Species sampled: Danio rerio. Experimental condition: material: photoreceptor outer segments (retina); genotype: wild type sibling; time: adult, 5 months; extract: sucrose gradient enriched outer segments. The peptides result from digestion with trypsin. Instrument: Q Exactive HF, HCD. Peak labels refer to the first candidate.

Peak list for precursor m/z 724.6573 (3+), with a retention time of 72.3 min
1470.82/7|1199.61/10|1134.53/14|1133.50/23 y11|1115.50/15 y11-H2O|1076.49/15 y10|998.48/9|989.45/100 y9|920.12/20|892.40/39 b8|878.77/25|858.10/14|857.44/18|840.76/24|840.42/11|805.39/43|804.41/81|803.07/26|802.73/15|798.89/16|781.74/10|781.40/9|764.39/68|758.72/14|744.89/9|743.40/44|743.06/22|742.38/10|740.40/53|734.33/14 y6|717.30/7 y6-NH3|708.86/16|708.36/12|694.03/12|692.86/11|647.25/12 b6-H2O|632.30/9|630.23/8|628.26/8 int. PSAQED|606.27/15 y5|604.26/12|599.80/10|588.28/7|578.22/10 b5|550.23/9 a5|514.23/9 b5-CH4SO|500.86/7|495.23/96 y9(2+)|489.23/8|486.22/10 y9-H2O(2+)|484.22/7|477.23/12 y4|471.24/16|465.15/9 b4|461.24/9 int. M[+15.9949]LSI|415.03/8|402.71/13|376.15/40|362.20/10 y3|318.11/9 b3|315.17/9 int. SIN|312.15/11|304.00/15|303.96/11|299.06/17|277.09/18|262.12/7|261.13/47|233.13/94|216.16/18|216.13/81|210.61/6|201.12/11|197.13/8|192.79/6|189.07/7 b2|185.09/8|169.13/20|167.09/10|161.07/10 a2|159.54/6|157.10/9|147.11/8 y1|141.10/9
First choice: GMEM[+15.9949]LSINFGSPSAQEDSQK
Certainty: 0.98
Other possibilities: none
Molecular formula: C89H142N24O35S2
Backbone bonds with an ion: 13 of 19
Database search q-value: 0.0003
From protein: Guanine nucleotide-binding protein G(T) subunit alpha-2 isoform X1 (gnat2, A0AC58G638)
Location: 87-106
Species: Danio rerio